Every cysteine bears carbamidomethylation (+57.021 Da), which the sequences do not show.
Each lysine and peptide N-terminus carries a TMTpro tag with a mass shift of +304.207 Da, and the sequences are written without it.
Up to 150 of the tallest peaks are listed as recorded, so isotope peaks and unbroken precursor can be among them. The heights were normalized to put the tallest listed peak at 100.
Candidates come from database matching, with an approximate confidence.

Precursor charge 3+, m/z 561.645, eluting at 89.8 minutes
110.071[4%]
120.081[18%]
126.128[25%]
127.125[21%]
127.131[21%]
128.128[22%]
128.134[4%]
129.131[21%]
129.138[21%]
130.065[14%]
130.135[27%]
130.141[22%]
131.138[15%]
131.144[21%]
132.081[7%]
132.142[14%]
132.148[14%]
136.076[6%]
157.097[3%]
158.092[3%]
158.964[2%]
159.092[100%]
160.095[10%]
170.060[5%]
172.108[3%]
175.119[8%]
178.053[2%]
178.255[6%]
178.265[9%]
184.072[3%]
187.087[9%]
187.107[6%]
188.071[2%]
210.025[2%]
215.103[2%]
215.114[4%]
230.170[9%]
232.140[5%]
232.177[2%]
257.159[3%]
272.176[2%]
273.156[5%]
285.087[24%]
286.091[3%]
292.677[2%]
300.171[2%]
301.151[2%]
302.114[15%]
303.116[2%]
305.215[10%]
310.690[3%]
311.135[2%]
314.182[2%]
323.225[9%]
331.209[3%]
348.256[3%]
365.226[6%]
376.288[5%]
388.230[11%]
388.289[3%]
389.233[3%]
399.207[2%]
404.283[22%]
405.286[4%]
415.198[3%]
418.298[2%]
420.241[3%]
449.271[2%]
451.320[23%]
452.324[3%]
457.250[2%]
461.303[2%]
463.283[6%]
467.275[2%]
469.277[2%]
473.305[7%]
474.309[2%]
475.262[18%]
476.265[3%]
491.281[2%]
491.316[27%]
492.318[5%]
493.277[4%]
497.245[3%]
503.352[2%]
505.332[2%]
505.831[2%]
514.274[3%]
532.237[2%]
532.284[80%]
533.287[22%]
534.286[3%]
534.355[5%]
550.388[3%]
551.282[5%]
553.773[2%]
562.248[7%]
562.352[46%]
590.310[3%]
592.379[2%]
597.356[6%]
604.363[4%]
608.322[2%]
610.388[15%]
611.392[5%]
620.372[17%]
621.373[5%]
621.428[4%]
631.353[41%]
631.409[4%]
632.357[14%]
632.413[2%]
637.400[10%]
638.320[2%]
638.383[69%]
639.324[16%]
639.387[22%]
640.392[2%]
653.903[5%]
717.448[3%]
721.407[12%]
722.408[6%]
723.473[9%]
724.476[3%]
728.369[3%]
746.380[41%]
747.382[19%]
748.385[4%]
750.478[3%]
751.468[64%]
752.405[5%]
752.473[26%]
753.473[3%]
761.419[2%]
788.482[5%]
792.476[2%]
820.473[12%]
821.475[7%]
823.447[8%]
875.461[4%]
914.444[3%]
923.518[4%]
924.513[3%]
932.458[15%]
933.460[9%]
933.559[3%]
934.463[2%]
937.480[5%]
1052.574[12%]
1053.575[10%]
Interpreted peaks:
mz,ion
175.119,y1
232.140,y2
331.209,y3
388.230,y4
475.262,y5
532.284,y6
631.353,y7
746.380,y8
932.458,y9
404.283,b1
491.316,b2
638.383,b3
751.468,b4
1052.574,b6
158.092,y1-NH3
215.114,y2-NH3
314.182,y3-NH3
457.250,y5-H2O
514.274,y6-H2O
728.369,y8-H2O
914.444,y9-H2O
473.305,b2-H2O
620.372,b3-H2O
376.288,a1
610.388,a3
723.473,a4
157.097,int(VG)
187.107,int(DV-CO)
215.103,int(DV)
272.176,int(LW-CO)
300.171,int(LW)
301.151,int(VGSG)
302.114,int(WD)
415.198,int(LWD)
120.081,immonium F
159.092,immonium W
305.215,intact tag
126.128,reporter ion
127.125,reporter ion
127.131,reporter ion
128.128,reporter ion
128.134,reporter ion
129.131,reporter ion
129.138,reporter ion
130.135,reporter ion
130.141,reporter ion
131.138,reporter ion
131.144,reporter ion
132.142,reporter ion
132.148,reporter ion
160.095,immonium W isotope
303.116,int(WD) isotope
389.233,y4 isotope
405.286,b1 isotope
474.309,b2-H2O isotope
476.265,y5 isotope
492.318,b2 isotope
533.287,y6 isotope
534.286,y6 2nd isotope
611.392,a3 isotope
621.373,b3-H2O isotope
632.357,y7 isotope
639.387,b3 isotope
640.392,b3 2nd isotope
724.476,a4 isotope
747.382,y8 isotope
748.385,y8 2nd isotope
752.473,b4 isotope
753.473,b4 2nd isotope
933.460,y9 isotope
934.463,y9 2nd isotope
1053.575,b6 isotope
Possible sequences:
1) VSFLWDVGSGVGR: almost certain
Modifications: only the fixed ones
Theoretical neutral mass: 1681.9112 Da
Backbone bonds with an ion: 12 of 12
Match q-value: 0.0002
Protein match: Laminin subunit alpha-2 (Lama2, Q60675)
Protein positions: 2200-2212
Precursor neutral mass: 1681.913 Da
Looks chimeric with: DTSLVILWK/3 at m/z 561.68, with y1 451.320, b3 608.322, y2 637.400, b4 721.407, y3 750.478, b5 820.473, b6 933.559

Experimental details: Sample origin: Mus musculus. Conditions of this sample: material: heart. Enzyme used for proteolysis: trypsin. The fragmentation method was HCD, and the measurements were made on Orbitrap Fusion Lumos.